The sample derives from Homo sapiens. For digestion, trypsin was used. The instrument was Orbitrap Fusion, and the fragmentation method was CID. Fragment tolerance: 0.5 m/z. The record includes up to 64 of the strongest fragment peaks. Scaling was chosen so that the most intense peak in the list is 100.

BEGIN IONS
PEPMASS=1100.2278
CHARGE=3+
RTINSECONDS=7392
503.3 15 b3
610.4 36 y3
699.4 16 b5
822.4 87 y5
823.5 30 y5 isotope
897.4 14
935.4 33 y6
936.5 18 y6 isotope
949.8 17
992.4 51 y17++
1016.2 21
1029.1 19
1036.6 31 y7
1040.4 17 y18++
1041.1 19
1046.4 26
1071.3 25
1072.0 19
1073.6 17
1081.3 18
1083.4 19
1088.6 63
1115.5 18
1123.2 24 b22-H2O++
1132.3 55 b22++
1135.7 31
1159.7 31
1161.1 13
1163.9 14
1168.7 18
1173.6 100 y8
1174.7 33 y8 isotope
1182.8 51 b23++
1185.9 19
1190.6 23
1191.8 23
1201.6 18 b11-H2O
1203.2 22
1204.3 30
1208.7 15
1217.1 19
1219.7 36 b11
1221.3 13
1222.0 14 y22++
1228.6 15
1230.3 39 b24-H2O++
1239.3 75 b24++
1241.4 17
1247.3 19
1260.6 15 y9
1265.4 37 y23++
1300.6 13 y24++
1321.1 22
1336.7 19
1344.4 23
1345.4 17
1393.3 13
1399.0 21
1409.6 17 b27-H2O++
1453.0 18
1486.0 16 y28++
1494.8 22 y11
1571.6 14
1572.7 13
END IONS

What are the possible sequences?
[+229.1629]-VSSPVASGMSSPSGGSTVSFSHTLPDFSK[+229.1629]
Probability: 99%
Could also be: -

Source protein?
Tensin-1 (TNS1, Q9HBL0), residues 1515 to 1543.